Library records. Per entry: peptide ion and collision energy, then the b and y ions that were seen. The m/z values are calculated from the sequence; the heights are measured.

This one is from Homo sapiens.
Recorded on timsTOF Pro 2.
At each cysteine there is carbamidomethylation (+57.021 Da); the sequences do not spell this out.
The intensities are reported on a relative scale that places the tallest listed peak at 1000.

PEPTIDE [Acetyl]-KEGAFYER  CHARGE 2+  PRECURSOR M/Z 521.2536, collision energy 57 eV
871.394 : 562 <y_7>,
742.352 : 378 <y_6>,
428.214 : 284 <b_4>,
304.162 : 1000 <y_2>,
300.155 : 388 <b_2>,
175.119 : 667 <y_1>,
171.113 : 423 <b_1>

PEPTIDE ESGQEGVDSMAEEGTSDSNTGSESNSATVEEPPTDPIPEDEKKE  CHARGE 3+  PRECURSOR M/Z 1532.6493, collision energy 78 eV
1623.775 : 381 <y_14>,
1494.732 : 186 <y_13>,
1293.090 : 669 <y_24++>,
1220.474 : 178 <b_12>,
1084.552 : 1000 <y_9>,
1012.489 : 644 <y_18++>,
874.415 : 398 <y_7>,
802.321 : 576 <b_8>,
777.362 : 424 <y_6>,
747.870 : 907 <y_13++>,
687.294 : 568 <b_7>,
648.320 : 288 <y_5>,
588.226 : 483 <b_6>,
533.293 : 398 <y_4>,
531.205 : 610 <b_5>,
437.711 : 763 <y_7++>,
402.162 : 729 <b_4>

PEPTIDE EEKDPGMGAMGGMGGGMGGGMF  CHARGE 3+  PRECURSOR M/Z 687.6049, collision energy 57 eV
1764.681 : 106 <b_20>,
1462.576 : 521 <b_16>,
1348.533 : 468 <b_14>,
1291.512 : 500 <b_13>,
1217.457 : 298 <y_14>,
1160.471 : 532 <b_12>,
1146.420 : 564 <y_13>,
1103.450 : 213 <b_11>,
915.388 : 936 <b_9>,
882.844 : 947 <b_20++>,
844.351 : 436 <b_8>,
787.329 : 681 <b_7>,
770.296 : 298 <y_9>,
731.792 : 724 <b_16++>,
703.281 : 1000 <b_15++>,
674.770 : 638 <b_14++>,
656.289 : 489 <b_6>,
599.267 : 596 <b_5>,
580.739 : 415 <b_12++>,
502.214 : 947 <b_4>,
468.191 : 776 <y_5>,
458.197 : 724 <b_9++>,
394.168 : 606 <b_7++>,
387.187 : 862 <b_3>,
354.148 : 468 <y_3>,
259.092 : 500 <b_2>